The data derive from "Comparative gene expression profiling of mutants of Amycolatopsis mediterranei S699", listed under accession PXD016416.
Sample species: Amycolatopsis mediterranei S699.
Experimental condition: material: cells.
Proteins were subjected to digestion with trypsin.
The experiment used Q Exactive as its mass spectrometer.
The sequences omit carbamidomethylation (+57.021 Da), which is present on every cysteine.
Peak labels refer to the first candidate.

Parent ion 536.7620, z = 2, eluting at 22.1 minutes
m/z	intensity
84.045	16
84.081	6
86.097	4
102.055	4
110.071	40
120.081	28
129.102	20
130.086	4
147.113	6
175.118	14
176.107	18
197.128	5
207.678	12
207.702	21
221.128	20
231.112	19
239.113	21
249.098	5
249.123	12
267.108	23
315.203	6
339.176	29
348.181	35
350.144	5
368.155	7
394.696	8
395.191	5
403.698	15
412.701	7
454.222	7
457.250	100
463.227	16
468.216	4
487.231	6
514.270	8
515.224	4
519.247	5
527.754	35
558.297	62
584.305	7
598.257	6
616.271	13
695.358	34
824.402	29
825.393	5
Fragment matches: 175.118 -> y1 +R; 457.250 -> y4 +PQG; 558.297 -> y5 +T; 695.358 -> y6 +H; 348.181 -> y6++; 824.402 -> y7 +E; 412.701 -> y7++; 463.227 -> y8++ +T; 249.123 -> b2 +FT; 515.224 -> b4 +EH; 616.271 -> b5 +T; 339.176 -> y6-H2O++; 403.698 -> y7-H2O++; 454.222 -> y8-H2O++; 231.112 -> b2-H2O; 598.257 -> b5-H2O; 221.128 -> a2; 487.231 -> a4; 527.754 -> precursor-H2O++; 239.113 -> int(HT); 249.098 -> int(EH-H2O); 267.108 -> int(EH); 350.144 -> int(TEH-H2O); 368.155 -> int(TEH); 84.045 -> immonium E-H2O; 102.055 -> immonium E; 110.071 -> immonium H; 120.081 -> immonium F
Rank 1: FTEHTPQGR
Match confidence: secure, 99%
Chemical formula: C46H69N15O15 | Precursor error: -0.3 ppm | Matched intensity: 81% | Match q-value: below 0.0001 | Protein's organism: Amycolatopsis mediterranei | Precursor neutral mass: 1071.509 Da | Order not fixed by the main ion series: P6-G8